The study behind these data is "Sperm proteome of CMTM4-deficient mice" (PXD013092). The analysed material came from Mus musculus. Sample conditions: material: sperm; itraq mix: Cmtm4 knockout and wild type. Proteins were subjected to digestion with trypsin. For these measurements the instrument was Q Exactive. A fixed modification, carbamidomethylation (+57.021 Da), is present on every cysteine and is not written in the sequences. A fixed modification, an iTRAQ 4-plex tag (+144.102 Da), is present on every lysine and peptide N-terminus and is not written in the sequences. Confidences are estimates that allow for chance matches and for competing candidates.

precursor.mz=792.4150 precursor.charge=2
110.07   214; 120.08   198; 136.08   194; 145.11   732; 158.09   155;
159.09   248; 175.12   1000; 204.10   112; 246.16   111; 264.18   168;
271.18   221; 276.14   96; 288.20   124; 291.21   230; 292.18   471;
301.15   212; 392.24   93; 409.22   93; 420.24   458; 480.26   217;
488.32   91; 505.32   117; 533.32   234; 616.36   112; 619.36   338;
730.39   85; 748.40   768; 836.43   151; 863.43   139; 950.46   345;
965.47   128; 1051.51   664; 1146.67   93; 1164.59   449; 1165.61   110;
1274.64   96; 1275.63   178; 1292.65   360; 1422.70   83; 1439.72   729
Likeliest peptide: FQLTSDEMSLLR, 0.99
Elemental formula: C66[13C]3H114N17[15N]O22S
Bonds covered: 10 of 11
Species: Mus musculus
Precursor neutral mass: 1582.815 Da
Fragment ions:
120.08	imm(F)
145.11	tag ion
158.09	y1-17
175.12	y1
264.18	a1
271.18	y2-17
288.20	y2
292.18	b1
392.24	a2
420.24	b2
488.32	y4
505.32	a3
533.32	b3
616.36	b4-18
619.36	y5
730.39	y6-18
748.40	y6
836.43	b6
863.43	y7
950.46	y8
965.47	b7
1051.51	y9
1164.59	y10
1274.64	y11-18
1275.63	y11-17
1292.65	y11